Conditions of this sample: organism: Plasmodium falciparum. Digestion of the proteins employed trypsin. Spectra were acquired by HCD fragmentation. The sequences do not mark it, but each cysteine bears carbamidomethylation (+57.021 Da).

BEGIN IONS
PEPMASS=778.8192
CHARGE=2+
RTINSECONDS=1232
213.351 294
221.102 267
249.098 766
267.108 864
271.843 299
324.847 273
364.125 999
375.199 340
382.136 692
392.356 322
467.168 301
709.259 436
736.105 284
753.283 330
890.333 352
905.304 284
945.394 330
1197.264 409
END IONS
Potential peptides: {"EHDMVDYEYNNK": "probable, 90%"}
Formula: C66H93N17O25S
Calculated monoisotopic mass: 1555.6249 Da
Precursor error: -0.7 ppm
Intensity explained: 61%
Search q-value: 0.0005
Order not shown by the fragments: E1-H2, M4-V5, D6-Y7, E8-Y9, N10-K12
What each peak is:
249.098 b2-18
267.108 b2
364.125 b3-18
375.199 y3
382.136 b3
709.259 b6-18
890.333 b7
945.394 y7